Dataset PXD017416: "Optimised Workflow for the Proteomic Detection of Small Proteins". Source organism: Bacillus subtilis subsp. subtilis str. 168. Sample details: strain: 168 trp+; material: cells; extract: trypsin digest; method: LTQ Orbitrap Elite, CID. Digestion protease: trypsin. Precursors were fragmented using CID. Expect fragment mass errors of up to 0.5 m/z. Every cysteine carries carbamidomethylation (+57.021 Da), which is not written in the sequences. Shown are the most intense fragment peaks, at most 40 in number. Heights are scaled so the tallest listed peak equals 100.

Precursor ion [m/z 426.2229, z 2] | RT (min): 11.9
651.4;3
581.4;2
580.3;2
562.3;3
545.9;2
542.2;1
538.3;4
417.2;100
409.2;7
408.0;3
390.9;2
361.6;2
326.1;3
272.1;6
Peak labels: y2 = 272.1 | y5^2+ = 326.1 | y3 = 409.2 | p-H2O^2+ = 417.2 | y4 = 538.3 | b5-H2O = 562.3 | b5 = 580.3 | y5 = 651.4
Peptide call: EALEHPR - very high
Modified residues: none; Molecular formula: C36H58N12O12; Precursor mass error: +1.8 ppm; Matched intensity: 91%; Cleavages seen: 4 of 6; Protein match: Aerobic glycerol-3-phosphate dehydrogenase (glpD, P18158); Species: Bacillus subtilis; Residues the ladder does not order: E1-A2, P6-R7